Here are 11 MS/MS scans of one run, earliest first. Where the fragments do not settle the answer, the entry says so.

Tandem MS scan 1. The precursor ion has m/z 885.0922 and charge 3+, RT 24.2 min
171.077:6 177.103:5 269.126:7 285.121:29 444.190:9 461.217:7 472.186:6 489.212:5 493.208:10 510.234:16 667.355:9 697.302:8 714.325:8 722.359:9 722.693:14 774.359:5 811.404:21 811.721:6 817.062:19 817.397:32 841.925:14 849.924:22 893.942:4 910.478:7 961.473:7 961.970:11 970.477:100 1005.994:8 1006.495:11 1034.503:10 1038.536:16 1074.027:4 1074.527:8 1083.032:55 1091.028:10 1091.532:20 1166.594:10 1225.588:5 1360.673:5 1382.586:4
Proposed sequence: GFP(ox)GNPGAP(ox)GSPGPAGHQGAVGSP(ox)GPAGPR - 15%; GFP(ox)GNPGAPGSP(ox)GPAGHQGAVGSP(ox)GPAGPR - 15%
Ions assigned for the first candidate: 171.077 [internal-P(ox)G], 177.103 [a2], 269.126 [internal-GNP], 285.121 [internal-P(ox)GN], 461.217 [a5], 472.186 [b5-NH3], 489.212 [b5], 510.234 [internal-P(ox)GNPGA], 667.355 [y7], 697.302 [b8-NH3], 714.325 [b8], 811.404 [y9], 817.062 [y28^3+], 817.397 [y28^3+ isotope], 841.925 [y19^2+], 910.478 [y10], 961.473 [y22-H2O^2+], 961.970 [y22-NH3^2+], 970.477 [y22^2+], 1005.994 [y23^2+], 1006.495 [y23^2+ isotope], 1034.503 [y24^2+], 1038.536 [y12], 1074.027 [y25-H2O^2+], 1074.527 [y25-NH3^2+], 1083.032 [y25^2+], 1166.594 [y13], 1360.673 [y15]

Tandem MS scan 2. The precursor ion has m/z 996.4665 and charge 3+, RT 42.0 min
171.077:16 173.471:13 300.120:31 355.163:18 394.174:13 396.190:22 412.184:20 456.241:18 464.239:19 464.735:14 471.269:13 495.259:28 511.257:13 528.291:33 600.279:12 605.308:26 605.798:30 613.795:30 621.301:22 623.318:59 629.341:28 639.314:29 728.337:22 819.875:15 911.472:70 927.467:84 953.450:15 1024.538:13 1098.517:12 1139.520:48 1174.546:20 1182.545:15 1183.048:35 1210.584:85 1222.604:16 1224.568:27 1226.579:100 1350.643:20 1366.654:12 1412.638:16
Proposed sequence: GPP(ox)GAVGAP(ox)GPQGFQGPAGEP(ox)GEP(ox)GQTGPAGAR - 25%; GP(ox)PGAVGAP(ox)GPQGFQGPAGEP(ox)GEP(ox)GQTGPAGAR - 5%
Ions assigned for the first candidate: 171.077 [internal-P(ox)G], 300.120 [internal-GEP(ox)], 355.163 [internal-PAGE], 396.190 [b5], 464.239 [y10^2+], 471.269 [y5], 495.259 [b6], 528.291 [y6], 600.279 [internal-P(ox)GPQGF], 605.308 [b8-H2O], 613.795 [y13^2+], 623.318 [b8], 629.341 [y7], 927.467 [y10], 1174.546 [y25-NH3^2+], 1183.048 [y25^2+], 1222.604 [b14], 1226.579 [y13], 1350.643 [b15], 1412.638 [y15]

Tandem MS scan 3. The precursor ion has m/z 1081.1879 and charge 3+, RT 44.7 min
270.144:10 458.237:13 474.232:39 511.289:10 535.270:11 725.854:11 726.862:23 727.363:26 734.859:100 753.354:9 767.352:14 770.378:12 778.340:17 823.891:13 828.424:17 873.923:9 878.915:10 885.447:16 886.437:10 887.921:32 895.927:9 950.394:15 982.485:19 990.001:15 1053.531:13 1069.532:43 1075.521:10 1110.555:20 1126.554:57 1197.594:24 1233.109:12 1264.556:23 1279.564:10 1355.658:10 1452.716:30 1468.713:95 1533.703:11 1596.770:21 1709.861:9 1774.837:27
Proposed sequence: GPSGPP(ox)GPDGNKGEP(ox)GVLGAP(ox)GTAGPSGPSGLP(ox)GER - 30%
Ions assigned: 270.144 [internal-P(ox)GV], 474.232 [y4], 511.289 [internal-P(ox)GVLGA], 535.270 [y11^2+], 725.854 [y16-H2O^2+], 734.859 [y16^2+], 770.378 [y17^2+], 778.340 [b9], 828.424 [y8], 878.915 [b20-NH3^2+], 885.447 [y9], 990.001 [y22^2+], 1069.532 [y11], 1075.521 [p-NH3^3+], 1126.554 [y12], 1197.594 [y13], 1355.658 [y15], 1468.713 [y16], 1596.770 [y18], 1709.861 [y19]

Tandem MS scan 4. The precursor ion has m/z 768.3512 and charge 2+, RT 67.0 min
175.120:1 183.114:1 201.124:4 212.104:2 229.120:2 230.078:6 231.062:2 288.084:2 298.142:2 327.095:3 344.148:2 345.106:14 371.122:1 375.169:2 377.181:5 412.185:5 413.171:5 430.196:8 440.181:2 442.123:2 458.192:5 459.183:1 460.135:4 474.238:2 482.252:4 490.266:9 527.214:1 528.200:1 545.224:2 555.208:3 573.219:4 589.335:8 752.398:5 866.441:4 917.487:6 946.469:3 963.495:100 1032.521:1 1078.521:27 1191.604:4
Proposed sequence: GGDDLDPNYVLSS(fo)R - 45%; GGDDLDPNYVLS(fo)SR - 45%
Ions assigned for the first candidate: 175.120 [y1], 183.114 [internal-LS-H2O], 201.124 [internal-LS], 212.104 [internal-PN], 229.120 [internal-DL], 230.078 [b3], 231.062 [internal-DD], 288.084 [internal-GDD], 327.095 [b4-H2O], 344.148 [internal-DDL], 345.106 [b4], 375.169 [internal-PNY], 377.181 [y3], 430.196 [a5], 440.181 [b5-H2O], 458.192 [b5], 474.238 [internal-PNYV], 482.252 [y8^2+], 490.266 [y4], 545.224 [a6], 555.208 [b6-H2O], 573.219 [b6], 589.335 [y5], 752.398 [y6], 866.441 [y7], 946.469 [y8-NH3], 963.495 [y8], 1078.521 [y9], 1191.604 [y10]

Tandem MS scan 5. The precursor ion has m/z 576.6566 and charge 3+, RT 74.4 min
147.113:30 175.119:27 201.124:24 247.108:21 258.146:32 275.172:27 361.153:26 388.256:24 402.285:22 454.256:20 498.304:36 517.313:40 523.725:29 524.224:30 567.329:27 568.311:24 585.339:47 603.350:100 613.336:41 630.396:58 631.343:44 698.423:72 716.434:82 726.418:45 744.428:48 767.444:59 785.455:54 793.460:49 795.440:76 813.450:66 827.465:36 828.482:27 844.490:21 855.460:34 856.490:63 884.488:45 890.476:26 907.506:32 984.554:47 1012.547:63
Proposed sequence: none found

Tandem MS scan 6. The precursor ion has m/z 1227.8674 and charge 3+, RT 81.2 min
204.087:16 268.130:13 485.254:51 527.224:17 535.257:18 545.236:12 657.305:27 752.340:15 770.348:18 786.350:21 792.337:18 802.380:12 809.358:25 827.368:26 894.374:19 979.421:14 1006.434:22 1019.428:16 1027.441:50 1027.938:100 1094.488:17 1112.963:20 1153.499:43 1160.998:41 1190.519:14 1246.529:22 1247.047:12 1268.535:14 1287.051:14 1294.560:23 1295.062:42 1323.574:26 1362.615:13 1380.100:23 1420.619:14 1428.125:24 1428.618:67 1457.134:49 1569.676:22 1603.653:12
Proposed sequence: GSQGSQGPAGPP(ox)GPP(ox)GPP(ox)GP(ox)PGPSGGGYDFGYEGDFYR - 15%; GSQGSQGPAGPP(ox)GPP(ox)GP(ox)PGPP(ox)GPSGGGYDFGYEGDFYR - 15%
Ions assigned for the first candidate: 268.130 [internal-GPP(ox)], 485.254 [y3], 527.224 [b6-H2O], 535.257 [internal-PP(ox)GPP(ox)G], 545.236 [b6], 657.305 [y5], 752.340 [b9-H2O], 770.348 [b9], 786.350 [y6], 809.358 [b10-H2O], 827.368 [b10], 1006.434 [y8], 1027.441 [y19^2+], 1027.938 [y19^2+ isotope], 1094.488 [b13], 1153.499 [y9], 1160.998 [y22^2+], 1268.535 [y10], 1294.560 [y25^2+], 1295.062 [y25^2+ isotope], 1428.125 [y28^2+], 1428.618 [y28^2+ isotope]

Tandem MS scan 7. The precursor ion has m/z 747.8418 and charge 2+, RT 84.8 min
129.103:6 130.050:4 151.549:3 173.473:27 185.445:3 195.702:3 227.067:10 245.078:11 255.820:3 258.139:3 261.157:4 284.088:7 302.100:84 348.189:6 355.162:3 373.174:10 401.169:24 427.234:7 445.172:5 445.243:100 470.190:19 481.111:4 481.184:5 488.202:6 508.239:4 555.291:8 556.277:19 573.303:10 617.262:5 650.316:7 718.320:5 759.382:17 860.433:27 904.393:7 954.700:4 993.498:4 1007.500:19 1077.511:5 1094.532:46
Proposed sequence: (fo)-SEGVSFTWQPSGGK - 85%
Theoretical neutral mass: 1493.6787 Da
Explained intensity: 84%
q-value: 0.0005
Residues whose order the peaks leave open: S1-E2, G12-K14
Ions assigned: 129.103 [y1-H2O], 227.067 [b2-H2O], 245.078 [b2], 261.157 [y3], 284.088 [b3-H2O], 302.100 [b3], 348.189 [y4], 373.174 [a4], 401.169 [b4], 427.234 [y5-H2O], 445.243 [y5], 470.190 [b5-H2O], 488.202 [b5], 555.291 [y6-H2O], 556.277 [y6-NH3], 573.303 [y6], 617.262 [b6-H2O], 759.382 [y7], 860.433 [y8], 904.393 [b8-H2O], 1007.500 [y9], 1077.511 [y10-NH3], 1094.532 [y10]

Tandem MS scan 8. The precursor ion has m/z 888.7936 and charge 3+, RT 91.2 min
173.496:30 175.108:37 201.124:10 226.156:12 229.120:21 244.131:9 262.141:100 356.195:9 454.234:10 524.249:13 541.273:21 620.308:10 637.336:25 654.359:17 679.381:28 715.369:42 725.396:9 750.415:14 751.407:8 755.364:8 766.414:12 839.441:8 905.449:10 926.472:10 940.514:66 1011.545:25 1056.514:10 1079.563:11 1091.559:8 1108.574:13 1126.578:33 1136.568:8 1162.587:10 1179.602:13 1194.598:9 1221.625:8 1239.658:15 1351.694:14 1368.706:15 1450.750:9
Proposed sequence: GLQNQIANSGLTVELDAPKPQDLS(fo)K - 75%; GLQNQIANSGLTVELDAPKPQDLSK(fo) - 10%
Species: Sus scrofa
Ions assigned for the first candidate: 201.124 [internal-TV], 226.156 [internal-PK], 229.120 [internal-VE], 244.131 [y2-H2O], 262.141 [y2], 356.195 [internal-LQN], 454.234 [internal-PQDL], 524.249 [b5-NH3], 541.273 [b5], 637.336 [b6-NH3], 654.359 [b6], 679.381 [internal-PKPQDL], 715.369 [y6], 725.396 [b7], 839.441 [b8], 926.472 [b9], 940.514 [y8], 1011.545 [y9], 1108.574 [y10-H2O], 1126.578 [y10], 1239.658 [y11], 1368.706 [y12], 1450.750 [y13-NH3]

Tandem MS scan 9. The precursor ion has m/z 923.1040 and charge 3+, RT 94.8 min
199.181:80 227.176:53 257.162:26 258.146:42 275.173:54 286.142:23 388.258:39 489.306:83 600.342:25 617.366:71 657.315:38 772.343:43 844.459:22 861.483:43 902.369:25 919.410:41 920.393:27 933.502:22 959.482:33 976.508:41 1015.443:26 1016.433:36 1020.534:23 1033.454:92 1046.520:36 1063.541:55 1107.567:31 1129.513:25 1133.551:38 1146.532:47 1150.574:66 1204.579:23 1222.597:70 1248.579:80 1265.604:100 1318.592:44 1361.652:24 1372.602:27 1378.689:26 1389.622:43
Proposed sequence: LLEDGEDFNLGDALDSSNSRQ(deam)TIQK selected as M+1 - 65%; LLEDGEDFNLGDALDSSN(deam)SRQTIQK selected as M+1 - 15%; LLEDGEDFNLGDALDSSNSRQTIQK selected as M+2 - 5%
Species: Sus scrofa
Ions assigned for the first candidate: 199.181 [a2], 227.176 [b2], 257.162 [y2-H2O], 258.146 [y2-NH3], 275.173 [y2], 286.142 [internal-LGD], 388.258 [y3], 489.306 [y4], 600.342 [y5-H2O], 657.315 [b6], 772.343 [b7], 844.459 [y7-NH3], 861.483 [y7], 919.410 [b8], 1015.443 [b9-H2O], 1016.433 [b9-NH3], 1033.454 [b9], 1129.513 [b10-NH3], 1146.532 [b10], 1318.592 [b12], 1372.602 [b13-NH3], 1389.622 [b13]

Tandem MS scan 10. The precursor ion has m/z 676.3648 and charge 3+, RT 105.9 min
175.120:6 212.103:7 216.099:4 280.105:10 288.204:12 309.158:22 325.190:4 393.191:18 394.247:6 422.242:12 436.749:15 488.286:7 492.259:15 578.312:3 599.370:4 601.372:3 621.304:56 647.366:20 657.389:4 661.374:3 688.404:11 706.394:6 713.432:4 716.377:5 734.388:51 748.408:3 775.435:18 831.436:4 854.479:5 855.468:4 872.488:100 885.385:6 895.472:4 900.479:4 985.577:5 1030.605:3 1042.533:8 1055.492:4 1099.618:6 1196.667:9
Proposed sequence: (fo)-NHLVEIPPNLPSSLAELR - 90%
Theoretical neutral mass: 2026.0847 Da
Explained intensity: 90%
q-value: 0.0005
Residues whose order the peaks leave open: N1-H2, A15-E16
Ions assigned: 175.120 [y1], 212.103 [internal-PN], 280.105 [b2], 288.204 [y2], 309.158 [internal-PPN], 325.190 [internal-PNL], 393.191 [b3], 422.242 [internal-IPPN], 436.749 [y8^2+], 488.286 [y4], 492.259 [b4], 578.312 [b10^2+], 601.372 [y5], 621.304 [b5], 647.366 [y12^2+], 688.404 [y6], 706.394 [a6], 716.377 [b6-H2O], 734.388 [b6], 775.435 [y7], 831.436 [b7], 854.479 [y8-H2O], 855.468 [y8-NH3], 872.488 [y8], 985.577 [y9], 1042.533 [b9], 1099.618 [y10], 1196.667 [y11]

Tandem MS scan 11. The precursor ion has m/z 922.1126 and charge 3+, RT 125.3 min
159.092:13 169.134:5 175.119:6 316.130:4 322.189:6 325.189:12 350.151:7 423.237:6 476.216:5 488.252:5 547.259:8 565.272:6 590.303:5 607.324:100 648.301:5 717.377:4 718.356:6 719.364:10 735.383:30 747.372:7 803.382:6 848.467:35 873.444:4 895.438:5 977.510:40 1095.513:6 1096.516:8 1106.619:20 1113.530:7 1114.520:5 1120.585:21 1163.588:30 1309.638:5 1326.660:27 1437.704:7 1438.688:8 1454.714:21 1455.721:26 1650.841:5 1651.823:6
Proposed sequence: ASYSGVSLFSNPVQYWEIQPSTFR selected as M+1 - 30%; ASYSGVSLFSN(deam)PVQYWEIQPSTFR - 30%; ASYSGVSLFSNPVQ(deam)YWEIQPSTFR - 15%
Ions assigned for the first candidate: 159.092 [imm(W)], 175.119 [y1], 316.130 [internal-WE], 322.189 [y2], 325.189 [internal-PVQ], 350.151 [internal-YW], 423.237 [y3], 488.252 [internal-PVQY], 547.259 [b6-H2O], 565.272 [b6], 590.303 [y5-NH3], 607.324 [y5], 717.377 [y6-H2O], 718.356 [y6-NH3], 719.364 [y6-NH3 isotope], 735.383 [y6], 747.372 [b8-H2O], 803.382 [internal-PVQYWE], 848.467 [y7], 977.510 [y8], 1095.513 [b11-H2O], 1096.516 [b11-NH3], 1113.530 [b11], 1163.588 [y9], 1309.638 [b13], 1326.660 [y10], 1437.704 [b14], 1454.714 [y11], 1455.721 [y11 isotope], 1650.841 [y13]

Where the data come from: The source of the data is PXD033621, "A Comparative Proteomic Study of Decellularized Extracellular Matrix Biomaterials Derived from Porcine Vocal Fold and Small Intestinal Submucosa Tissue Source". The analysed material came from Sus scrofa. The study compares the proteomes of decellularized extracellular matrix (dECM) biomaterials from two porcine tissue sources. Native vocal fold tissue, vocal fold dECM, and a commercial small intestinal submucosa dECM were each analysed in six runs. Sample details: material: vocal fold; treatment: decellularized. Protein digestion was performed with trypsin. Instrument | Orbitrap Fusion.